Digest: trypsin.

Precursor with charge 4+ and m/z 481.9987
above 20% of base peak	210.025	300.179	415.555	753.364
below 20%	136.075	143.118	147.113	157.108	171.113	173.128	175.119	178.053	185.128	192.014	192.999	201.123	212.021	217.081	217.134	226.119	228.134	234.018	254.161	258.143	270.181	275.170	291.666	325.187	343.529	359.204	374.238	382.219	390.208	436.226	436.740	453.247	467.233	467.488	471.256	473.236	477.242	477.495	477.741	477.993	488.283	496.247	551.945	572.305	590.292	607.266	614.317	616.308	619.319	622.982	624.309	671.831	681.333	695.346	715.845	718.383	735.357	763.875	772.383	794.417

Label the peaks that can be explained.
y1 at 175.119, y3 at 359.204, y5 at 619.319, y7++ at 436.740, y8+++ at 343.529, y10+++ at 415.555, y13++ at 772.383, y15+++ at 590.292, b2 at 254.161, b3 at 382.219, b6 at 681.333, b11+++ at 436.226, b14+++ at 551.945, y1-H2O at 157.108, y10-NH3++ at 614.317, y11-NH3++ at 671.831, y13-NH3++ at 763.875, precursor-H2O++++ at 477.495, precursor-NH3++++ at 477.741, imm(Y) at 136.075, precursor-NH3++++ 13C at 477.993

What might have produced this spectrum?
1) RPQPSDSERPRPYSPR (prob. 99%)

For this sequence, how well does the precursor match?
The calculated m/z equals 481.9989; accordingly, the error equals -0.3 ppm.

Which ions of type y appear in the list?
y1, y3, y5, y7, y8, y10, y13 and y15.

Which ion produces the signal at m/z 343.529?
m/z: 343.529 | Ion: y8+++ | Description: the last 8 residues (RPRPYSPR), charge 3+